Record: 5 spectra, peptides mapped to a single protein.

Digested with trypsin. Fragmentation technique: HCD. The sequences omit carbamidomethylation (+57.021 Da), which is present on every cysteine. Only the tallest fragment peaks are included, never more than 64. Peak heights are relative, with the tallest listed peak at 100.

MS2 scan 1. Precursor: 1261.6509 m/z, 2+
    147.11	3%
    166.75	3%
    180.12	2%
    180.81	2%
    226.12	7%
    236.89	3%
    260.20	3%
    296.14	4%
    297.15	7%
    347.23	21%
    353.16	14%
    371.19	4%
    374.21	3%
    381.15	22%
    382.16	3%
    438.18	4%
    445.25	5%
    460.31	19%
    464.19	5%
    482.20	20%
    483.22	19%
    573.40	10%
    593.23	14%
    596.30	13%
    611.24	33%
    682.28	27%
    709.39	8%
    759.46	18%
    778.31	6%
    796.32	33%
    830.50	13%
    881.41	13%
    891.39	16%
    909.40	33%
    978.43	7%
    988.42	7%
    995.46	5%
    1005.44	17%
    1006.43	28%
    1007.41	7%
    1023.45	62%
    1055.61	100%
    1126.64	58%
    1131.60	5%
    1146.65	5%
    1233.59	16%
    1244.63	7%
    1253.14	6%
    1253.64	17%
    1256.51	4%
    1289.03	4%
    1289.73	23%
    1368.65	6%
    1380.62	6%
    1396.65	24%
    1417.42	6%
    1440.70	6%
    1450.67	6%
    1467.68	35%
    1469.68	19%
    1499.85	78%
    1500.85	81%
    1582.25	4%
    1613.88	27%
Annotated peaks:
147.11,y1 +K
260.20,y2 +L
347.23,y3 +S
460.31,y4 +L
573.40,y5 +L
759.46,y7 +GE
830.50,y8 +A
1055.61,y10 +PQ
1126.64,y11 +A
1289.73,y12 +Y
1499.85,y14 +PL
1613.88,y15 +N
381.15,b4
482.20,b5 +T
611.24,b6 +E
682.28,b7 +A
796.32,b8 +N
909.40,b9 +L
1023.45,b10 +N
1233.59,b12 +PL
1396.65,b13 +Y
1467.68,b14 +A
1131.60,y21-NH3^2
464.19,b5-H2O
593.23,b6-H2O
778.31,b8-H2O
891.39,b9-H2O
1005.44,b10-H2O
1006.43,b10-NH3
1450.67,b14-NH3
353.16,a4
881.41,a9
995.46,a10
1368.65,a13
1253.14,precursor-NH3^2
226.12,internal PQ
296.14,internal GHT
297.15,internal APQ
371.19,internal AGEL
374.21,internal PLY
483.22,internal PQAGE
596.30,internal PQAGEL
1253.64,precursor-NH3^2 M+1
1500.85,y14 M+1
Hits:
1. ADGHTEANLNPLYAPQAGELLSLK (99%)

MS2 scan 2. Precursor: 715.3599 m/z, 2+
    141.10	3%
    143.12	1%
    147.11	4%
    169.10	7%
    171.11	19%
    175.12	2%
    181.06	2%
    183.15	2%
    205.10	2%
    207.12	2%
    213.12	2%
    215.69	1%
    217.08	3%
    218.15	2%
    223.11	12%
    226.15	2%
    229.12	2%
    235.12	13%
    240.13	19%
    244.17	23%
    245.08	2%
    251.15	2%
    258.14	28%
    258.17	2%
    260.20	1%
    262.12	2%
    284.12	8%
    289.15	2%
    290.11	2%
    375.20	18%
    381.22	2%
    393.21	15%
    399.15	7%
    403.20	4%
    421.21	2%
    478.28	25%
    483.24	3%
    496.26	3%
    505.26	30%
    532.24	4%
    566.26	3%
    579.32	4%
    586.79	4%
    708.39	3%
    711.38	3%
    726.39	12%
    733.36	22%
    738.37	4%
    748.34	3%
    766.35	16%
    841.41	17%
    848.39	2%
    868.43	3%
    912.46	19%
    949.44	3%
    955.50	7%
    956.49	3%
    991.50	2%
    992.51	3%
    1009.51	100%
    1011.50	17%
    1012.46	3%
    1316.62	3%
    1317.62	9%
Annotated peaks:
147.11,y1 +K
244.17,y2 +P
381.22,y3 +H
478.28,y4 +P
579.32,y5 +T
726.39,y6 +F
841.41,y7 +D
912.46,y8 +A
1009.51,y9 +P
505.26,y9^2
586.79,y10^2 +Y
1316.62,y12 +GS
171.11,b2 +IG
258.14,b3 +S
421.21,b4 +Y
226.15,y2-H2O
708.39,y6-H2O
991.50,y9-H2O
496.26,y9-H2O^2
240.13,b3-H2O
403.20,b4-H2O
143.12,a2
393.21,a4
141.10,internal PA-CO
169.10,internal PA
207.12,internal PH-CO
235.12,internal PH
284.12,internal PAD
532.24,internal PADFT
992.51,y9-H2O M+1
Hits:
1. IGSYPADFTPHPK (99%)

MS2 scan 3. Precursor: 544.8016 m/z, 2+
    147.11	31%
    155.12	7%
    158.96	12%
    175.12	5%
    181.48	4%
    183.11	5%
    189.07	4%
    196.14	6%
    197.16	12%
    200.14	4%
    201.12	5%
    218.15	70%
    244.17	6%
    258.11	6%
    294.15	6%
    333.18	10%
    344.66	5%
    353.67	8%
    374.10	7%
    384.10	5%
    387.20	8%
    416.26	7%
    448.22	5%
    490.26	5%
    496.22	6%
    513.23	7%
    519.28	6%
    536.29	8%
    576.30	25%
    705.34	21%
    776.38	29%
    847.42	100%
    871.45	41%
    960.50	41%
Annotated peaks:
147.11,y1 +K
218.15,y2 +A
333.18,y3 +D
519.28,y5 +SV
576.30,y6 +G
705.34,y7 +E
776.38,y8 +A
847.42,y9 +A
960.50,y10 +L
871.45,b9
200.14,y2-H2O
201.12,y2-NH3
536.29,precursor-NH3^2
258.11,internal AEG
Hits:
1. KLAAEGSVDAK (99%)

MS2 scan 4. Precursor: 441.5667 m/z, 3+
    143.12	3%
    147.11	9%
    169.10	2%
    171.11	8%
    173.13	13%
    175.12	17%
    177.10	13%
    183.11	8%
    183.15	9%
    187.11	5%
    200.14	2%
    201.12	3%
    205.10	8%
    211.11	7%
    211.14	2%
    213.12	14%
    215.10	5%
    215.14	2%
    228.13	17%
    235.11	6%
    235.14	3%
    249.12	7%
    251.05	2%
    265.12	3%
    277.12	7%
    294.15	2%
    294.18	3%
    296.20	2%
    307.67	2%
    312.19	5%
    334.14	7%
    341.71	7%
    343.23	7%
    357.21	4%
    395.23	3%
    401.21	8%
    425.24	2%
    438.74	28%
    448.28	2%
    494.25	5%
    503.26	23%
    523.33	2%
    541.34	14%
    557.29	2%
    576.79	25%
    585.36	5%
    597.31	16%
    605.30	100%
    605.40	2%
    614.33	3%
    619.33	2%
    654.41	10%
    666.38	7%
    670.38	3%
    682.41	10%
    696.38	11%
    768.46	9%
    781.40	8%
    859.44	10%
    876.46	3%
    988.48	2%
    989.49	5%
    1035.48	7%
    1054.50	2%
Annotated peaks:
175.12,y1 +R
401.21,y3 +PE
614.33,y5 +GR
307.67,y5^2
357.21,y6^2 +V
876.46,y7 +Y
438.74,y7^2
503.26,y8^2 +E
576.79,y9^2 +F
605.30,y10^2 +G
171.11,b2 +LG
597.31,y5-NH3
696.38,y6-NH3
859.44,y7-NH3
988.48,y8-NH3
494.25,y8-H2O^2
143.12,a2
177.10,internal GF-CO
205.10,internal GF
249.12,internal FE-CO
277.12,internal FE
334.14,internal GFE
Hits:
1. LGFEYVGRPER (99%)
Probably mixed in: LNITPPVK (2+, m/z 441.28): y1 147.11, b2 228.13, y3 343.23, y5 541.34, y6 654.41, y7 768.46

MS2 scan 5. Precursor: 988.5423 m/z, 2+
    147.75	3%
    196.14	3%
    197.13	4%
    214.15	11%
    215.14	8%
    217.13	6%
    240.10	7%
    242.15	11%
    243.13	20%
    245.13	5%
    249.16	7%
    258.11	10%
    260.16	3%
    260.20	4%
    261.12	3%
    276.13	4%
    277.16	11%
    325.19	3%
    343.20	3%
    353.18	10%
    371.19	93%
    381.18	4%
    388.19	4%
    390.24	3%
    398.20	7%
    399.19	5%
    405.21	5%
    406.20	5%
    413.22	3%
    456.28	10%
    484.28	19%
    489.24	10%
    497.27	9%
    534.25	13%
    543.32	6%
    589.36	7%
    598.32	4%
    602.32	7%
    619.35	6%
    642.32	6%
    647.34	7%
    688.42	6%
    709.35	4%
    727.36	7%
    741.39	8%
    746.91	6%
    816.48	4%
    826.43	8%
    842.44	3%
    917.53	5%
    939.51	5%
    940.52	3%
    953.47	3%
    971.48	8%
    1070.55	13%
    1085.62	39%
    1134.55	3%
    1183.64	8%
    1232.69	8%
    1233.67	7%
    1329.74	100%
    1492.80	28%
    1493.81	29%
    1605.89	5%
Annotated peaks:
260.20,y2 +LK
589.36,y5 +TEV
688.42,y6 +V
816.48,y7 +Q
917.53,y8 +T
1085.62,y10 +PA
543.32,y10^2
1232.69,y11 +F
1329.74,y12 +P
1492.80,y13 +Y
746.91,y13^2
1605.89,y14 +I
243.13,b2 +LE
371.19,b3 +Q
484.28,b4 +I
647.34,b5 +Y
353.18,b3-H2O
727.36,b6-NH3
971.48,b8-NH3
215.14,a2
343.20,a3
456.28,a4
619.35,a5
214.15,internal QI-CO
217.13,internal PF-CO
240.10,internal EQ-H2O
242.15,internal QI
245.13,internal PF
249.16,internal IY-CO
258.11,internal EQ
261.12,internal YP
277.16,internal IY
398.20,internal PATQ
405.21,internal QIY
413.22,internal PFPA
497.27,internal PATQV
534.25,internal EQIY
598.32,internal PATQVT
642.32,internal PFPATQ
1493.81,y13 M+1
Hits:
1. LEQIYPFPATQVTEVLK (99%)

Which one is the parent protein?
oxoglutarate dehydrogenase (succinyl-transferring) (B9G79_05650, A0A1Z3N6K0, Bdellovibrio bacteriovorus).

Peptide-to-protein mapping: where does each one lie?
ADGHTEANLNPLYAPQAGELLSLK (65-88), KLAAEGSVDAK (453-463), IGSYPADFTPHPK (530-542), LEQIYPFPATQVTEVLK (811-827), LGFEYVGRPER (866-876).

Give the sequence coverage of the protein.
8% of the protein: 76 of 901 residues.